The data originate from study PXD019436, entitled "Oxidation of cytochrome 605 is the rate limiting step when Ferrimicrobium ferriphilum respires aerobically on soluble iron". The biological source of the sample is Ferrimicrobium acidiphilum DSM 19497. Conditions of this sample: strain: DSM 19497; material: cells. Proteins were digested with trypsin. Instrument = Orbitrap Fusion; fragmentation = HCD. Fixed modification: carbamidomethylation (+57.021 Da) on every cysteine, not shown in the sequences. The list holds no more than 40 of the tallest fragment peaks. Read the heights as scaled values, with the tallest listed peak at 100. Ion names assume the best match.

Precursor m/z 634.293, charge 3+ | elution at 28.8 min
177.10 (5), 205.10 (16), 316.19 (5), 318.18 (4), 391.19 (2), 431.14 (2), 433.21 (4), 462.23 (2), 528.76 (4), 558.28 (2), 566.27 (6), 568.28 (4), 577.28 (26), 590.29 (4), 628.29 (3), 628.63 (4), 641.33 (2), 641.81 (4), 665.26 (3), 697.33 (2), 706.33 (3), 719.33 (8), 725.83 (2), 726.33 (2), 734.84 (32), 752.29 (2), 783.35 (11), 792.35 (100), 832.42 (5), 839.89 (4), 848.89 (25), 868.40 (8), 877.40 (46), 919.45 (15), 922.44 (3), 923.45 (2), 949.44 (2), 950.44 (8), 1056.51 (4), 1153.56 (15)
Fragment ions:
177.10,a2
205.10,b2
318.18,b3
391.19,y3
431.14,internal-N[+0.9840]GEE
433.21,b4
462.23,y4
528.76,y9²⁺
566.27,y15³⁺
568.28,y10-H2O²⁺
577.28,y10²⁺
590.29,y5
628.29,prec-H2O³⁺
628.63,prec-NH3³⁺
641.81,y11²⁺
697.33,y12-H2O²⁺
706.33,y12²⁺
719.33,y6
725.83,y13-H2O²⁺
726.33,y13-H2O²⁺ M+1
734.84,y13²⁺
783.35,y14-H2O²⁺
792.35,y14²⁺
832.42,y7
839.89,y15-H2O²⁺
848.89,y15²⁺
868.40,y16-H2O²⁺
877.40,y16²⁺
919.45,y8
1056.51,y9
1153.56,y10
Candidate sequences:
1) FGLN[+0.9840]GEEPHSIEQASER (0.99)
Mods: deamidation on N4
Formula: C80H121N23O31
Share of listed intensity explained: 93%
Bond coverage: 14 of 16
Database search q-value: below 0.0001
Source protein: RNA polymerase sigma factor SigB (sigB, A0A0D8FSN5)
Protein positions: 375-391
Species: Ferrimicrobium acidiphilum
Observed mass: 1899.857 Da